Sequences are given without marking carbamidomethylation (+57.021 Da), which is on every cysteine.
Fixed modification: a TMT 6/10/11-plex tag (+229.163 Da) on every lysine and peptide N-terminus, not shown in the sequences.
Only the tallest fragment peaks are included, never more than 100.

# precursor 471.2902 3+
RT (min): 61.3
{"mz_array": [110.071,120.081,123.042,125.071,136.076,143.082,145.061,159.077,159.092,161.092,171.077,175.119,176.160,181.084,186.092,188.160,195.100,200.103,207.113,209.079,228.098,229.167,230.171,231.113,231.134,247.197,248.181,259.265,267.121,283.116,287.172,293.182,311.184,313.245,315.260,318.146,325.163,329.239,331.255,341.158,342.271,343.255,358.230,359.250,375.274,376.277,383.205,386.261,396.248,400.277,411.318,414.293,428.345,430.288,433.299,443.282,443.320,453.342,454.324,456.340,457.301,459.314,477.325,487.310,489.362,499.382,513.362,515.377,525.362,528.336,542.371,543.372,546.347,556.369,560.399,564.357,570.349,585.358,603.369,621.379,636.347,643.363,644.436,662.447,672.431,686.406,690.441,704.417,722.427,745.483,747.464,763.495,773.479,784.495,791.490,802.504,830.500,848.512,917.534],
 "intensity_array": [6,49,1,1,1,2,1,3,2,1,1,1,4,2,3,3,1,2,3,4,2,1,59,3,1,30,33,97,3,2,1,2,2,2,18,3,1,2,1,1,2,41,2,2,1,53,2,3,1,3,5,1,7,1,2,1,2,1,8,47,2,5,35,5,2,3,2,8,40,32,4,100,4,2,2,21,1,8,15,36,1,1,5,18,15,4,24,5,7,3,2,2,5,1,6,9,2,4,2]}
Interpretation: IISFTGSTK (confidence 99%)
Chemical formula: C59[13C]8H112N12[15N]2O18
Theoretical neutral mass: 1410.8488 Da
Share of listed intensity explained: 64%
Protein's organism: Bacillus subtilis
Precursor neutral mass: 1410.849 Da
Order taken from the database: none
Peaks accounted for:
543.372  b3
230.171  whole tag
376.277  y1
120.081  imm. F
456.340  b2
343.255  b1
525.362  b3-H2O
621.379  y4
477.325  y2
690.441  b4
564.357  y3
662.447  a4
315.260  a1
672.431  b4-H2O
603.369  y4-H2O
515.377  a3
428.345  a2
722.427  y5
791.490  b5
773.479  b5-H2O
459.314  y2-H2O
704.417  y5-H2O
848.512  b6
546.347  y3-H2O
159.077  internal TG
917.534  b7-H2O
830.500  b6-H2O
763.495  a5
359.250  y1-NH3
145.061  internal GS

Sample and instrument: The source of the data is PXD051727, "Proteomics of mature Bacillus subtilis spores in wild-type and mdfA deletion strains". Species: Bacillus subtilis PY79. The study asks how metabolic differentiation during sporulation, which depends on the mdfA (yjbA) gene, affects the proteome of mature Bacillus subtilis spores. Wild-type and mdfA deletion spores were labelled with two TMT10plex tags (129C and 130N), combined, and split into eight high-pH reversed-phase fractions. Sample details: strain: PY79; material: mature spores; extract: high pH reversed-phase peptide fraction; fraction: 8. Proteolysis was carried out with trypsin. Mass spectrometer used: Orbitrap Fusion.